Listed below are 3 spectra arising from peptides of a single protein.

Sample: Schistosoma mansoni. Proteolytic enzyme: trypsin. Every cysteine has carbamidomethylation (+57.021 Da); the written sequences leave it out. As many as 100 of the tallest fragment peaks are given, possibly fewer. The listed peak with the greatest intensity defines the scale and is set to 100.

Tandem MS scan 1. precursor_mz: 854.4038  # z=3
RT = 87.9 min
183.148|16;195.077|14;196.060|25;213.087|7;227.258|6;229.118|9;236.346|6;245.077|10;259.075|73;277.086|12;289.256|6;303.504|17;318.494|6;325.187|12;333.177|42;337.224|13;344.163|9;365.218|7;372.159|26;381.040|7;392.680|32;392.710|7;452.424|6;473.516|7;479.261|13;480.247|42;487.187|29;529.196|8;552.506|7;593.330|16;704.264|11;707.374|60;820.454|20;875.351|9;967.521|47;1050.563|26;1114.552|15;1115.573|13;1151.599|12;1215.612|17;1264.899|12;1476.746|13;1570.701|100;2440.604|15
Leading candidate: EM[Oxidation]LDESPGPLNFTM[Oxidation]FINLFGEK (prob. 0.99)
Annotation:
259.075  b2-H2O
707.374  y6
967.521  y8
333.177  y3
480.247  y4
487.187  b4-H2O
1050.563  y9-CH4SO
372.159  b3-H2O
820.454  y7
1215.612  y10
593.330  y5
1114.552  y9
479.261  int(PGPLN)
277.086  b2
325.187  int(PLN)
245.077  int(DE)
875.351  b8
229.118  int(LD)
213.087  b2-CH4SO
365.218  int(PGPL)

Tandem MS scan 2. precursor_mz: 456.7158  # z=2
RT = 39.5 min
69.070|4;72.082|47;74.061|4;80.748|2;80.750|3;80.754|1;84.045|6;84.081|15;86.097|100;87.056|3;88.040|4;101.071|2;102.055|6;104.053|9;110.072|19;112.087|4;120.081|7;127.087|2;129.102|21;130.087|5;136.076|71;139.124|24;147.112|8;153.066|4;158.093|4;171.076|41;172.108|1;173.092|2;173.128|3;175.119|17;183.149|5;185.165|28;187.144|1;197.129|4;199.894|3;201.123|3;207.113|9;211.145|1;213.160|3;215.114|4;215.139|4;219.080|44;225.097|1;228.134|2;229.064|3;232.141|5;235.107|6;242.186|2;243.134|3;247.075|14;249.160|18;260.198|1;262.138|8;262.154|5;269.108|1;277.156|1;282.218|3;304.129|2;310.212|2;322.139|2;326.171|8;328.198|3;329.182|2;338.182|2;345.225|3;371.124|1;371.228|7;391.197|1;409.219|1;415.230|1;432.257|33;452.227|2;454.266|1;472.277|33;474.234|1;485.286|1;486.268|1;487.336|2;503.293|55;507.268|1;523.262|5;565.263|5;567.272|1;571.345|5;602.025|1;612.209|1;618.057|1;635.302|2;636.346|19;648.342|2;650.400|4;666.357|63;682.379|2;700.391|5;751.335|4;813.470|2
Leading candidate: DMYASLGR (prob. 0.99)
Annotation:
86.097  Imm-L/I
136.076  Imm-Y
666.357  y6
503.293  y5
219.080  a2
432.257  y4
175.119  y1
247.075  b2
207.113  int(YA-CO)
104.053  Imm-M
235.107  int(YA)
232.141  y2
158.093  y1-NH3
215.114  y2-NH3
88.040  a1
112.087  Imm-R-NH3
173.128  int(SL-CO)
345.225  y3
328.198  y3-NH3
229.064  b2-H2O
201.123  int(SL)
322.139  int(YAS)
304.129  int(YAS-H2O)
329.182  int(ASLG)
648.342  y6-H2O
485.286  y5-H2O
486.268  y5-NH3
415.230  y4-NH3
Probable co-eluting peptide: VIEVPIDK [z=2] - y1 147.112, b2 213.160, y2 262.138, y4 472.277, y5 571.345, y6 700.391, y7 813.470

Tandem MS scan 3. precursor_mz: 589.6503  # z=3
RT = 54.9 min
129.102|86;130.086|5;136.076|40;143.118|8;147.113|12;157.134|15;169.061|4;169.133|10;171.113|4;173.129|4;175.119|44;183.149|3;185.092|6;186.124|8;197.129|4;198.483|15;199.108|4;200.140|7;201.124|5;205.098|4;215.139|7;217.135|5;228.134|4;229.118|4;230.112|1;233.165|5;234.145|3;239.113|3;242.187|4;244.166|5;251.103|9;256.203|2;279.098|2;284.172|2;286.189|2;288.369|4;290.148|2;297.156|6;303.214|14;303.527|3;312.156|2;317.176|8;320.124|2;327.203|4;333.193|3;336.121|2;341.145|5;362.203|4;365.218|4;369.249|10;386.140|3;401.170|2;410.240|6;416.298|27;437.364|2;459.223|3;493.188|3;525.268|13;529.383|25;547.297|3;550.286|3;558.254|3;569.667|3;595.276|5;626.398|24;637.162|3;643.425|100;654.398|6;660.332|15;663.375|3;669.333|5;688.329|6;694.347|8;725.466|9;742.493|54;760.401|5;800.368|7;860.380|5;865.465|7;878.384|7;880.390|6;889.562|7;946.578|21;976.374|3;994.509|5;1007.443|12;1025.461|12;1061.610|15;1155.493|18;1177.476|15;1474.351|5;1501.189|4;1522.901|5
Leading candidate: EGKLDYDGFVNLIKR (prob. 0.90)
Annotation:
643.425  y5
742.493  y6
175.119  y1
136.076  Imm-Y
416.298  y3
529.383  y4
626.398  y5-NH3
946.578  y8
1061.610  y9
303.214  y2
525.268  b5-H2O
1007.443  b9-H2O
1025.461  b9
725.466  y6-NH3
251.103  int(DY-CO)
186.124  int(GK)
200.140  y3-NH3^2
878.384  b8
889.562  y7
688.329  b6-H2O
410.240  b4-H2O
297.156  b3-H2O
860.380  b8-H2O
201.124  int(LD-CO)
229.118  int(LD)
205.098  int(GF)
242.187  int(KL)
228.134  int(NL)
169.061  b2-H2O
327.203  int(VNL)
336.121  int(YDG)
286.189  y2-NH3
320.124  int(DGF)
279.098  int(DY)

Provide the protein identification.
Myosin regulatory light chain, putative (G4LUD9).

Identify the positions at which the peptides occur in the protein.
DMYASLGR (87-94), EMLDESPGPLNFTMFINLFGEK (103-124), EGKLDYDGFVNLIKR (181-195).

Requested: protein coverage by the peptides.
They cover 22% of the protein, 45 of its 200 residues.